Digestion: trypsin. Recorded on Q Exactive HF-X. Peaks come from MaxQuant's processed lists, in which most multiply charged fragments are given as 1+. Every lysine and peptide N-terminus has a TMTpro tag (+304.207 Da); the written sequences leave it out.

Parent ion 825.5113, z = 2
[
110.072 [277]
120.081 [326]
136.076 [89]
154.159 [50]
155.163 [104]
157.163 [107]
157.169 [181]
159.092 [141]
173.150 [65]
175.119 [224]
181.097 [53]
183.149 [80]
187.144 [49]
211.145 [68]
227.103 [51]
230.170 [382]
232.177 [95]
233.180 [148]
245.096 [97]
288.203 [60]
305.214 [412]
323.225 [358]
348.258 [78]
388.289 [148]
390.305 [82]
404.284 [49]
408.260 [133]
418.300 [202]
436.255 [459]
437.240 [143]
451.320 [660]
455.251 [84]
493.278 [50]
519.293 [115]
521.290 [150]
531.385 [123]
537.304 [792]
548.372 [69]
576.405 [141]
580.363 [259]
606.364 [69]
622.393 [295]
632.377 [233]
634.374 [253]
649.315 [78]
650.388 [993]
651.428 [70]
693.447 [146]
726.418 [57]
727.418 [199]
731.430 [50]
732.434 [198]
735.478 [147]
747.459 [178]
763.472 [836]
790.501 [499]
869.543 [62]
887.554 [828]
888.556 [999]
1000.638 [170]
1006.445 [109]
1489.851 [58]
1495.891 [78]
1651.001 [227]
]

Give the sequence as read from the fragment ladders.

For precursor m/z 825.5113 and charge 2+: neutral mass 1649.008 Da.

The y-ion series, read from the C-terminus, with a start of 19.018 (water plus a proton):
y1 451.320: +432.302 = K(+304.21)
y2 580.363: +129.043 = E
y3 693.447: +113.084 = L/I
y4 790.501: +97.054 = P
y5 887.554: +97.053 = P
y6 1000.638: +113.084 = L/I
How far from the last y ion to MH+? 649.38 = unidentified residues

With a proton (1.007) as the starting point, the b ladder from the N-terminus reads:
b1 436.255: +435.248 = M with the terminal +304.21
b2 537.304: +101.049 = T
b3 650.388: +113.084 = L/I
b4 763.472: +113.084 = L/I

Result: MTILPPLEK, 1649.008 Da (calculated). The masses do not tell L from I, so that choice is not read from the ladders.

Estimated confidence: very strong, 99%
Marked peaks: 183.149 -> int. LP-CO, 211.145 -> int. LP, 305.214 -> tag ion, 408.260 -> a1, 436.255 -> b1, 437.240 -> int. PPLE, 451.320 -> y1, 519.293 -> b2-H2O, 537.304 -> b2, 580.363 -> y2, 622.393 -> a3, 632.377 -> b3-H2O, 650.388 -> b3, 693.447 -> y3, 735.478 -> a4, 763.472 -> b4, 790.501 -> y4, 869.543 -> y5-H2O, 887.554 -> y5, 1000.638 -> y6